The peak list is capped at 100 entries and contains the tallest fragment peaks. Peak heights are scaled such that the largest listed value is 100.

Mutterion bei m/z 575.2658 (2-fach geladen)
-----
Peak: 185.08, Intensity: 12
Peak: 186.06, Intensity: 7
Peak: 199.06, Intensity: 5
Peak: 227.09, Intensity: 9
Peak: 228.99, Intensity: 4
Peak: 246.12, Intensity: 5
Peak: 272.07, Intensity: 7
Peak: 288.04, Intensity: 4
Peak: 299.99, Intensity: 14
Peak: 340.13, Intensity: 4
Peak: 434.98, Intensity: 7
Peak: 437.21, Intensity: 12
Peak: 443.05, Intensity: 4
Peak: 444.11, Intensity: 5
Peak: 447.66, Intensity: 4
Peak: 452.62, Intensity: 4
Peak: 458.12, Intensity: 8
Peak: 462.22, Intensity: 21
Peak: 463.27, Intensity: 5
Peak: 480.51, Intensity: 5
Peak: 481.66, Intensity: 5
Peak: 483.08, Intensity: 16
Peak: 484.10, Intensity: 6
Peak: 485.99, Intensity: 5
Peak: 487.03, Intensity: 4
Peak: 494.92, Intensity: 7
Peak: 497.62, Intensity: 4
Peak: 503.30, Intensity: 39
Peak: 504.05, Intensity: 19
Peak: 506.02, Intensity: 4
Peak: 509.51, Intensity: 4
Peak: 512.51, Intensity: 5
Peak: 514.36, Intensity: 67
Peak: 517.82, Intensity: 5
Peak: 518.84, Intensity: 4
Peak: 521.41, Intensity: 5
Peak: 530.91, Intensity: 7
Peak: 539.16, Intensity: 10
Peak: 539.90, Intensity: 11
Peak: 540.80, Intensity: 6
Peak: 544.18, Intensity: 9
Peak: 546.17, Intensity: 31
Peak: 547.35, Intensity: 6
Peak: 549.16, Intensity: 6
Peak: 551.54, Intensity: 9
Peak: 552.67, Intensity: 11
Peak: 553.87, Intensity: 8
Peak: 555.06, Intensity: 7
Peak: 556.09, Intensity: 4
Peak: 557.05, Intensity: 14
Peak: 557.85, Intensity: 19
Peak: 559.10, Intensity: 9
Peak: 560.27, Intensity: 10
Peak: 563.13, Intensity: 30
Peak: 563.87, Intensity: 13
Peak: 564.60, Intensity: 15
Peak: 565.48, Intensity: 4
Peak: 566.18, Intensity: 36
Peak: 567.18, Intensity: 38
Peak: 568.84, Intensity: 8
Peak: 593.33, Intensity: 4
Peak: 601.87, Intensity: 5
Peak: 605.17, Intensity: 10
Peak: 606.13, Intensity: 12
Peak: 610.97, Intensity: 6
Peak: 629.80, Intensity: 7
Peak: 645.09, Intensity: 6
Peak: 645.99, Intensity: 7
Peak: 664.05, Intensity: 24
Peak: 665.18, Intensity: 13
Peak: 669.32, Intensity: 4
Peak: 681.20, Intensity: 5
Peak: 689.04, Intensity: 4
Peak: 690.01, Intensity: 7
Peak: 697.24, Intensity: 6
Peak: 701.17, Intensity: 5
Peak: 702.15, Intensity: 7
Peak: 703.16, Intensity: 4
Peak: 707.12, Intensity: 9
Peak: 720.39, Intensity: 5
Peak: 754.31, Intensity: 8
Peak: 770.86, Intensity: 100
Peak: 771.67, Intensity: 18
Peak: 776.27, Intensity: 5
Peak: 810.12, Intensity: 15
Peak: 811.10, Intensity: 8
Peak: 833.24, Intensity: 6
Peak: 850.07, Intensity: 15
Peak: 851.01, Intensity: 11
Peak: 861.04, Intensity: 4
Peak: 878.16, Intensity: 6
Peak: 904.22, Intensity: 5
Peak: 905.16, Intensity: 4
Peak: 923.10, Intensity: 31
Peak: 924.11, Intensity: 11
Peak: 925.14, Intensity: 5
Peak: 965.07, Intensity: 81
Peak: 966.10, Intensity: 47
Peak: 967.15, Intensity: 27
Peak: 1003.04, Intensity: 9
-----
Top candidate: AIDWC(cam)EEVK, very high, 99%
PTMs: carbamidomethylation on C5
Chemical formula: C50H76N12O17S
Share of listed intensity explained: 28%
Bonds covered: 5 of 8
Fragment ions: 185.08 -> b2, 228.99 -> y2-17, 246.12 -> y2, 272.07 -> a3, 299.99 -> b3, 483.08 -> y7^2, 566.18 -> precursor-18^2, 567.18 -> precursor-17^2, 664.05 -> y5, 665.18 -> y5 isotope, 833.24 -> y6-17, 850.07 -> y6, 851.01 -> y6 isotope, 904.22 -> b7, 965.07 -> y7, 966.10 -> y7 isotope, 1003.04 -> b8

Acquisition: Protein cleavage by trypsin. Dissociation method: CID. The fragment scans are low resolution (about ±0.5 m/z).